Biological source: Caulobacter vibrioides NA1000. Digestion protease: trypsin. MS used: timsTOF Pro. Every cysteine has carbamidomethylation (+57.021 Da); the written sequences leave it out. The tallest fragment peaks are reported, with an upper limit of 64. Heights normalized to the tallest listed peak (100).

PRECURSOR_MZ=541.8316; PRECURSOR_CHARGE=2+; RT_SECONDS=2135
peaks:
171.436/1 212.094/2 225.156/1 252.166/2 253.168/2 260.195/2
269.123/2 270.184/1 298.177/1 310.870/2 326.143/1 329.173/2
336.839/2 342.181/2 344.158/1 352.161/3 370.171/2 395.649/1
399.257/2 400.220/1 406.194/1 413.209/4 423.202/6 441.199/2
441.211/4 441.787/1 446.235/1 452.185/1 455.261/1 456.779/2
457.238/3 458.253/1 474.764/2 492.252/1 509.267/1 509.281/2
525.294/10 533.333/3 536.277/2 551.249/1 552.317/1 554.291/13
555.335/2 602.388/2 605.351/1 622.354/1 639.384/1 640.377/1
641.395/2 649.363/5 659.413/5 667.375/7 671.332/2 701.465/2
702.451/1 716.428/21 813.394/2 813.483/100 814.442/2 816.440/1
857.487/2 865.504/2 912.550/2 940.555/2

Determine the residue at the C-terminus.
Lysine (K)

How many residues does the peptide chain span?
12 residues in total.

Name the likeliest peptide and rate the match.
GIVPGGGTALLK 99%

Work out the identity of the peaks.
260.195 is y2, 602.388 is y6, 659.413 is y7, 716.428 is y8, 813.483 is y9, 912.550 is y10, 456.779 is y10^2, 270.184 is b3, 641.395 is y7-H2O, 252.166 is b3-H2O, 269.123 is internal PGGG, 370.171 is internal PGGGT, 399.257 is internal TALL, 441.211 is internal PGGGTA

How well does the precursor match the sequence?
Expected m/z 541.8320; deviation -0.8 ppm.

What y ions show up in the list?
y2, y6, y7, y8, y9 and y10.

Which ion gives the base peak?
That's y9 at m/z 813.483, in other words the last 9 residues (PGGGTALLK), charge 1+.